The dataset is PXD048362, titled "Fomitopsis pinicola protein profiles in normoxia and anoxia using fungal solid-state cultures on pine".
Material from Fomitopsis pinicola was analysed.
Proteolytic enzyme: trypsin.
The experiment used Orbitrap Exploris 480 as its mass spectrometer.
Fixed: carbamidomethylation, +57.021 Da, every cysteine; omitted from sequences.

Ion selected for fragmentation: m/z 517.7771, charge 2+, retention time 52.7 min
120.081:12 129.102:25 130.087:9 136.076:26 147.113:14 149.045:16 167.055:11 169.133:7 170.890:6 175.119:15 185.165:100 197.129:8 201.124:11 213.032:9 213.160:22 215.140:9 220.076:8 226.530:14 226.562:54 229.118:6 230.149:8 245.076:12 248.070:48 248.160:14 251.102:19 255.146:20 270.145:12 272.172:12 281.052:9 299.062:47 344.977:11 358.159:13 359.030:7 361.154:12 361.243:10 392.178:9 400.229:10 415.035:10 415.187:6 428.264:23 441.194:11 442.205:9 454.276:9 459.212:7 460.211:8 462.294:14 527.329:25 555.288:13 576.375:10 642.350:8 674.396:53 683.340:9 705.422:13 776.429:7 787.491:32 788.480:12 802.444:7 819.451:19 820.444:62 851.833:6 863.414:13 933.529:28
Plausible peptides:
1) SCIFVGVPR (confidence 0.99)
PTMs: only the fixed ones
Formula: C46H75N13O12S
Calculated mass: 1033.5379 Da
Precursor error: +1.7 ppm
Measured neutral mass: 1033.540 Da
Identified fragments: F immonium 120.081, y1 175.119, a2 220.076, b2 248.070, y2-NH3 255.146, y2 272.172, b3 361.154, y4 428.264, y5 527.329, y6 674.396